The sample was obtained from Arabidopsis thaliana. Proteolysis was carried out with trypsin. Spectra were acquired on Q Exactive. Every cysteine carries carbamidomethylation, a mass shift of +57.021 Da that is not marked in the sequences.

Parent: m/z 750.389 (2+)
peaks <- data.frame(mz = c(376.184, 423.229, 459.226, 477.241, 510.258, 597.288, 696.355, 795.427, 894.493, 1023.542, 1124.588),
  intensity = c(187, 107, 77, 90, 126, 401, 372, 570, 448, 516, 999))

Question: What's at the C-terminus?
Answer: Residue: lysine (K).

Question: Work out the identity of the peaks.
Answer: 423.229 [y3], 510.258 [y4], 597.288 [y5], 696.355 [y6], 795.427 [y7], 894.493 [y8], 1023.542 [y9], 1124.588 [y10], 376.184 [b3], 477.241 [b4], 459.226 [b4-18]

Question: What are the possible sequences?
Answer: DFLTEVVVSSFEK
Certainty: 99%

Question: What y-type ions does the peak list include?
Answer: y3, y4, y5, y6, y7, y8, y9 and y10.

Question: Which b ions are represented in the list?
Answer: b3 and b4.

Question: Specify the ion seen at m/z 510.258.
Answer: You are looking at y4 at m/z 510.258, which corresponds to the last 4 residues (SFEK), charge 1+.

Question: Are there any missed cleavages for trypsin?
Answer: Zero.